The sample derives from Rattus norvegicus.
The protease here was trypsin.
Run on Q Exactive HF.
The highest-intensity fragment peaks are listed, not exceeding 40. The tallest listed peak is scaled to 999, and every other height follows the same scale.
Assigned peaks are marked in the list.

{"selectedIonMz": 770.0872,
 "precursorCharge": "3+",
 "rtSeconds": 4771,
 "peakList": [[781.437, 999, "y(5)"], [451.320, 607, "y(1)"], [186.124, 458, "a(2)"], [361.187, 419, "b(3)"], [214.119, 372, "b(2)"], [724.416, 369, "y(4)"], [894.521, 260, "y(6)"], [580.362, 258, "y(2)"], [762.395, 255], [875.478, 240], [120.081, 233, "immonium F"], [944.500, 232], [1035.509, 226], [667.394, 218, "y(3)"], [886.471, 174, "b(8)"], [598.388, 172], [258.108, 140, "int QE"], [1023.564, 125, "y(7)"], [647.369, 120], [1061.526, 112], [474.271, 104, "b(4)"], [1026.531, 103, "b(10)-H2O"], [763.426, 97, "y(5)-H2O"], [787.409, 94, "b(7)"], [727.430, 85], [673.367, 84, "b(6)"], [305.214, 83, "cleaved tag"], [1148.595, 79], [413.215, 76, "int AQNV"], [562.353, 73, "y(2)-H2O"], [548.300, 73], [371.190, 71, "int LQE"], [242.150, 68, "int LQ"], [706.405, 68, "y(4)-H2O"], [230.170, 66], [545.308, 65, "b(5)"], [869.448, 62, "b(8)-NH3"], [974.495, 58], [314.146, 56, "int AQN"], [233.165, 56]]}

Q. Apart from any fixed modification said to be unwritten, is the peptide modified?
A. Yes, as follows: a TMTpro tag on K19.

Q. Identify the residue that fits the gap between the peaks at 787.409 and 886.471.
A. Observed 99.062, residue mass 99.068, matched to valine (V).

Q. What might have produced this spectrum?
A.
  NVFIAQNVASLQELGGSEK[TMTpro]	99%

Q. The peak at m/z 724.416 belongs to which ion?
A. The ion observed at m/z 724.416 is y(4). It represents the last 4 residues (GSEK), charge 1+.

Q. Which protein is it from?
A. E3 ubiquitin-protein ligase UBR4 (Ubr4, Q2TL32), residues 237 to 255 (other genes whose proteins hold it: 1).